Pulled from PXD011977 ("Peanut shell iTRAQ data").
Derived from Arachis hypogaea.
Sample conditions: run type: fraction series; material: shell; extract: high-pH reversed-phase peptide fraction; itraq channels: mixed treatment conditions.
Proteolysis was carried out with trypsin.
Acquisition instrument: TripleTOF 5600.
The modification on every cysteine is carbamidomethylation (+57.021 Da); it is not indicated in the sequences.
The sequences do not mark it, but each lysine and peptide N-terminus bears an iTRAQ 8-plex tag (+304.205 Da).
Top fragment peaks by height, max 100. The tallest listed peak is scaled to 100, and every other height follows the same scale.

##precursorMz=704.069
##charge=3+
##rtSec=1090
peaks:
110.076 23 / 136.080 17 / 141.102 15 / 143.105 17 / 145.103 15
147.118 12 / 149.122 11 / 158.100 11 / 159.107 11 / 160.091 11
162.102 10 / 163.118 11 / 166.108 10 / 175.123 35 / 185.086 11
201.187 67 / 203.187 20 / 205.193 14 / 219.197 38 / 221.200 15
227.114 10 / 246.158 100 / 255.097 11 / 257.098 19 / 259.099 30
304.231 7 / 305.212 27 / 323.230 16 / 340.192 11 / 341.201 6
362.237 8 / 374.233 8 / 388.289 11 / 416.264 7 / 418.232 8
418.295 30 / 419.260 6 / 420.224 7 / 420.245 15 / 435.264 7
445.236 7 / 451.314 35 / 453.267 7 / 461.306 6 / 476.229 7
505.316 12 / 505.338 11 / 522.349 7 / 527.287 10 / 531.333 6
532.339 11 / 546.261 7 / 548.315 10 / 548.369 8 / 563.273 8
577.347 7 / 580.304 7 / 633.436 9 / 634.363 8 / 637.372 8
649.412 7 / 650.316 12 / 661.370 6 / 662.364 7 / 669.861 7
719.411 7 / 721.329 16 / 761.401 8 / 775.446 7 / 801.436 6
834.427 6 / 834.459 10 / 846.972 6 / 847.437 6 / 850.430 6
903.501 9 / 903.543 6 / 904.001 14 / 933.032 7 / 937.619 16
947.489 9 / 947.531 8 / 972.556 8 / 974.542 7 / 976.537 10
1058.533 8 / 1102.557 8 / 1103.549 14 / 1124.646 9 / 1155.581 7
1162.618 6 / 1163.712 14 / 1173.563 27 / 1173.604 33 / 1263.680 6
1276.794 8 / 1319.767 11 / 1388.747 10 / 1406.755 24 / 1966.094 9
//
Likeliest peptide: LSKPEILASTTDAR - very strong, 99%
Modifications: only the fixed ones
Theoretical neutral mass: 2109.2255 Da
Cleavages seen: 8 of 13
From protein: N-acyl-aliphatic-L-amino acid amidohydrolase (Ahy_A10g049332, A0A445B6X6)
Species: Arachis hypogaea
Precursor neutral mass: 2109.185 Da
Order taken from the database: P4-E5, L7-A8, T10-D12, A13-R14
Peak labels:
y2	246.158
whole tag	305.212
b1	418.295
internal PEIL	453.267
b2	505.338
y5-NH3	546.261
y5	563.273
y6	650.316
y8	834.427
y13^2+	846.972
b12^2+	933.032
b3	937.619
y9	947.531
y10-H2O	1058.533
y11-H2O	1155.581
b5	1163.712
y11	1173.604
b6	1276.794